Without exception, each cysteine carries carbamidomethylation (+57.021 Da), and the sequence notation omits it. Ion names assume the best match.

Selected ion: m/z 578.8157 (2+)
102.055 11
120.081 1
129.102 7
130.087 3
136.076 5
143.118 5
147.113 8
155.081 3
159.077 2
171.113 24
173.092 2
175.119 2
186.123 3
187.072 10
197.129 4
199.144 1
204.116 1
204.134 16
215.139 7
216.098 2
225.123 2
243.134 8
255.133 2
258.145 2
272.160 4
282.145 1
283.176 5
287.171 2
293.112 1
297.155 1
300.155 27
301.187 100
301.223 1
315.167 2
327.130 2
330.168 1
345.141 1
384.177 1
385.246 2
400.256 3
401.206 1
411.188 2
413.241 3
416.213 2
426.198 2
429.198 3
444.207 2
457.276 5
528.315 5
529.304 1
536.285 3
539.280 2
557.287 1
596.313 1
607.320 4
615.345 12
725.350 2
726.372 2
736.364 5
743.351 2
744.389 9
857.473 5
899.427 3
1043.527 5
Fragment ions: 147.113 = y1, 204.134 = y2, 301.187 = y3, 400.256 = y4, 457.276 = y5, 528.315 = y6, 615.345 = y7, 744.389 = y8, 857.473 = y9, 171.113 = b2, 300.155 = b3, 413.241 = b4, 129.102 = y1-H2O, 130.087 = y1-NH3, 186.123 = y2-H2O, 283.176 = y3-H2O, 726.372 = y8-H2O, 282.145 = b3-H2O, 143.118 = a2, 272.160 = a3, 385.246 = a4, 155.081 = PG internal, 159.077 = SA internal, 187.072 = GE internal, 197.129 = VP internal, 215.139 = EL-CO internal, 216.098 = SAG internal, 225.123 = EL-H2O internal, 243.134 = EL internal, 315.167 = SAGV internal, 330.168 = LES internal, 345.141 = ESAG internal, 401.206 = LESA internal, 429.198 = GELE internal, 102.055 = imm. E
Proposed peptide: LGELESAGVPGK
Assignment confidence: confident, 99%
PTMs: none
Share of listed intensity explained: 83%
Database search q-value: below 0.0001
From protein: Cilia- and flagella-associated protein 45 (CFAP45, A8I9E8)
Species: Chlamydomonas reinhardtii
Observed mass: 1155.617 Da
Another precursor seems to contribute: SGLYEAPTYR (2+), giving 175.119 = y1, 258.145 = b3, 536.285 = y4, 607.320 = y5, 736.364 = y6, 899.427 = y7

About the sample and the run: Biological source: Chlamydomonas reinhardtii. Sample conditions: strain: 21gr (CC-1690, mt+); genotype: wild type; material: cilia. The peptides come from proteins digested with trypsin. For these measurements the instrument was Q Exactive HF and fragmentation was done by HCD.